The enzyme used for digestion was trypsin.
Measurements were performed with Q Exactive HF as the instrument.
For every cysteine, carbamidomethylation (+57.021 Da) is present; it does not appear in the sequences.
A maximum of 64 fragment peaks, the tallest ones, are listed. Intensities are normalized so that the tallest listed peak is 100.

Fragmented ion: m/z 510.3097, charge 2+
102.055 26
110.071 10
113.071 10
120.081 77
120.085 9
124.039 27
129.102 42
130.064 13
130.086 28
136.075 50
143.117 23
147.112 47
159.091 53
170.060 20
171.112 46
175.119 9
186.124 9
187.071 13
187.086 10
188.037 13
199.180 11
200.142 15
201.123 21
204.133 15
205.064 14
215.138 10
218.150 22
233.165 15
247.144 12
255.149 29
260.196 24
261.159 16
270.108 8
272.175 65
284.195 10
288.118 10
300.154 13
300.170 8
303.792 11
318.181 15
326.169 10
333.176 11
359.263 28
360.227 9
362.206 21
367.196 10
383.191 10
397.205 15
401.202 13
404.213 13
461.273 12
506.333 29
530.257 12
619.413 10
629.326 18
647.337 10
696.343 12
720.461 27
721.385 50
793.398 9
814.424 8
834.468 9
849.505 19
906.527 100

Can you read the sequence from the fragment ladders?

The uncharged mass of the precursor at m/z 510.3097 (2+) is 1018.605 Da.

y series (read from the C-terminus; start 19.018, water plus a proton):
y1 147.112: +128.094 = K
y2 260.196: +113.084 = L/I
y3 359.263: +99.067 = V
y4 506.333: +147.070 = F
y5 619.413: +113.080 = L/I
y6 720.461: +101.048 = T
y7 849.505: +129.044 = E
y8 906.527: +57.022 = G
MH+ minus the last y ion: 113.09 = L/I

b ions: N-terminus first, starting mass one proton (1.007):
b2 171.112: +170.105 = possibly A + V, or G + L/I
b3 300.154: +129.042 = E
b4 401.202: +101.048 = T

LGETLFVIK, calculated mass 1018.606 Da, is the peptide that was matched. The ladders do not distinguish L from I.

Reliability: 99%
Fragment ions: 102.06 imm E, 120.08 imm F, 129.10 y1-H2O, 130.09 y1-NH3, 143.12 a2, 147.11 y1, 171.11 b2, 260.20 y2, 270.11 internal GET-H2O, 288.12 internal GET, 300.15 b3, 359.26 y3, 360.23 internal LFV, 362.21 internal TLF, 383.19 b4-H2O, 401.20 b4, 461.27 internal TLFV, 506.33 y4, 619.41 y5, 720.46 y6, 849.51 y7, 906.53 y8